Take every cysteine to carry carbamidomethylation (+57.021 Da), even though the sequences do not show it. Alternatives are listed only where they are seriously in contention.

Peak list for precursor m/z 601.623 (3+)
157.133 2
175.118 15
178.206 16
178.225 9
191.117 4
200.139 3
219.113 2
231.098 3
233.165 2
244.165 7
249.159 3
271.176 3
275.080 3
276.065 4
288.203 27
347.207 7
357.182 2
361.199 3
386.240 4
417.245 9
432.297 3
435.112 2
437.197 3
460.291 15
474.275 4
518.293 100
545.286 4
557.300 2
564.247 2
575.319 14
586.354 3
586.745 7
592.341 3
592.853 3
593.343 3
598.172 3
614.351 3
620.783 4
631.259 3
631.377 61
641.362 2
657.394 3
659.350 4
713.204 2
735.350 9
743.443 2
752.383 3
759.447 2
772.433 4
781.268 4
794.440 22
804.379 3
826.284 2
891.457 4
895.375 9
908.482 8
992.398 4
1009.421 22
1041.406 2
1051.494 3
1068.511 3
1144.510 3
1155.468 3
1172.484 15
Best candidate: KAFLDCCNYITELR
P(correct): 99%
Mods: only the fixed ones; Formula: C78H123N21O24S2; Intensity explained: 76%; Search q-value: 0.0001; Measured neutral mass: 1801.847 Da; Residues the ladder does not order: K1-A2
Marked peaks: 518.293 [y4], 631.377 [y5], 288.203 [y2], 1009.421 [b8], 794.440 [y6], 1172.484 [b9], 460.291 [b4], 175.118 [y1], 575.319 [b5], 735.350 [b6], 417.245 [y3], 895.375 [b7], 908.482 [y7], 586.745 [b9(2+)], 347.207 [b3], 191.117 [AF-28 internal], 992.398 [b8-17], 276.065 [DC internal], 891.457 [y7-17], 275.080 [CN internal], 200.139 [b2], 271.176 [y2-17], 432.297 [a4], 231.098 [TE internal], 1068.511 [y8], 1155.468 [b9-17], 598.172 [CCNY internal], 1051.494 [y8-17], 614.351 [y5-17], 435.112 [CCN internal], 219.113 [AF internal]

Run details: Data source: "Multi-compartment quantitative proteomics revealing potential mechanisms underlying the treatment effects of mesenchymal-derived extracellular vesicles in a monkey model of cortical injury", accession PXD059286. The sample originates from Macaca mulatta. Conditions of this sample: material: depleted plasma; health: cortical injury of primary motor cortex; time: 14 days after injury (before second infusion). Peptides were generated by digestion with trypsin. Mass spectrometer Orbitrap Fusion Lumos, fragmentation HCD.